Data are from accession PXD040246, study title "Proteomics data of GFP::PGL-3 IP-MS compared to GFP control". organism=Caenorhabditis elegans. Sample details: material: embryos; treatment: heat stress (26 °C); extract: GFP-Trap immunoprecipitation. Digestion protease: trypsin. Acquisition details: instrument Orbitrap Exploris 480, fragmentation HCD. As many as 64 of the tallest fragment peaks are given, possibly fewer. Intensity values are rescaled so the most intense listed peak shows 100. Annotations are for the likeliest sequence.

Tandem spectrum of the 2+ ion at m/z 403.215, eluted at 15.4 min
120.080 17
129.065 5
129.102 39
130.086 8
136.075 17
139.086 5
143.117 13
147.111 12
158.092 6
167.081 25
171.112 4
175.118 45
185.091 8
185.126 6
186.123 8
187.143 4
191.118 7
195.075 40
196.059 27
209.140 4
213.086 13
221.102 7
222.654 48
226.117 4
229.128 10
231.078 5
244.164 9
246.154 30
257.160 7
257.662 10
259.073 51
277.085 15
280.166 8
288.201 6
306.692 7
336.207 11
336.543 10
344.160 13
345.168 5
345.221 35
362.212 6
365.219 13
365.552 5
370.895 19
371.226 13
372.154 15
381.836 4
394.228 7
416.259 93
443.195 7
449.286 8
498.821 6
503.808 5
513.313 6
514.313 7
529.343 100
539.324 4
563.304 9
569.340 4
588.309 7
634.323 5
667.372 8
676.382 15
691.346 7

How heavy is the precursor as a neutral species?
Subtract 1.00728 from the m/z and multiply the result by 2: 804.415 Da.

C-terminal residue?
Arginine, R.

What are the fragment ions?
y5 at 529.343, y4 at 416.259, b2-H2O at 259.073, y1 at 175.118, y3 at 345.221, y2 at 246.154, y6 at 676.382, b2 at 277.085, b3-H2O at 372.154, b2-CH4SO at 213.086, internal AV-CO at 143.117, y2-NH3 at 229.128, b4-H2O at 443.195, y1-NH3 at 158.092, internal IA at 185.126, internal AV at 171.112

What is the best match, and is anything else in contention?
1) EM(+15.99)IAVAR: 0.99

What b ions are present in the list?
b2.

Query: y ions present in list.
y1, y2, y3, y4, y5 and y6.

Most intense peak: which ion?
m/z 529.343 is y5: the last 5 residues (IAVAR), charge 1+.